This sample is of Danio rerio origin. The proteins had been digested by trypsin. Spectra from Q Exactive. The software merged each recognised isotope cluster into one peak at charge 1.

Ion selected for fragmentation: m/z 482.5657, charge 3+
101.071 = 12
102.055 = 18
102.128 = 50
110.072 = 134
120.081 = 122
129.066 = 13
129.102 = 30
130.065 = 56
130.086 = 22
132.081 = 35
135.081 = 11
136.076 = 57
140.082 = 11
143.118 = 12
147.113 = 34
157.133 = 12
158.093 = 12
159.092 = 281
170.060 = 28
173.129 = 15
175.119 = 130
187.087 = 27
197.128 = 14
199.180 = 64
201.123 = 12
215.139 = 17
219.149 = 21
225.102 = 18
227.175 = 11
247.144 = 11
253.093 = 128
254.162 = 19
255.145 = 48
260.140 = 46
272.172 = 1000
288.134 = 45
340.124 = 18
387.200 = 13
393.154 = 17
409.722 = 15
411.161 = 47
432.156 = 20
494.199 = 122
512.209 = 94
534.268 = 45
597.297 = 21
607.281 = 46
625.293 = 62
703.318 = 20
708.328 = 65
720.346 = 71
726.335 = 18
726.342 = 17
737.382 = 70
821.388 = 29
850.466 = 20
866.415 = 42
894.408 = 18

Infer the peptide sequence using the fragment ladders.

Charge 3+ and m/z 482.5657 put the neutral mass of the precursor at 1444.675 Da.

y series, read from the C-terminus, starting from water plus a proton (19.018):
y1 175.119: +156.101 = R
y2 272.172: +97.053 = P
y3 387.200: +115.028 = D
y4 534.268: +147.068 = F
y5 720.346: +186.078 = W
y6 821.388: +101.042 = T
Mass difference, last y ion to MH+: 624.29 = a gap, not read here

b series, reading in from the N-terminus, initial value a proton (1.007):
b2 253.093: +252.086 = maybe D + H; order not shown
b3 340.124: +87.031 = S
b4 411.161: +71.037 = A
b5 512.209: +101.048 = T
b6 625.293: +113.084 = L/I
b7 726.342: +101.049 = T

So far the sequence reads [252.086]SATLTWFDPR, with masses in place of the unread parts. Any L could be I.

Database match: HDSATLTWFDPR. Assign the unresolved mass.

252.086: HD, 252.086 by calculation
Peptide mass: 1444.674 Da (calculated).

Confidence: 0.99
Ions assigned: {"y1+": 175.12, "y2+": 272.17, "y3+": 387.20, "y4+": 534.27, "y5+": 720.35, "y6+": 821.39, "y10++": 597.30, "b2+": 253.09, "b3+": 340.12, "b4+": 411.16, "b5+": 512.21, "b6+": 625.29, "b7+": 726.34, "y1-NH3+": 158.09, "y2-H2O+": 254.16, "y2-NH3+": 255.15, "y5-NH3+": 703.32, "b4-H2O+": 393.15, "b5-H2O+": 494.20, "b6-H2O+": 607.28, "b7-H2O+": 708.33, "b8-H2O+": 894.41, "int TL-H2O": 197.13, "int TL": 215.14, "int TW-CO": 260.14, "int TW": 288.13, "immonium H": 110.07, "immonium F": 120.08, "immonium W": 159.09}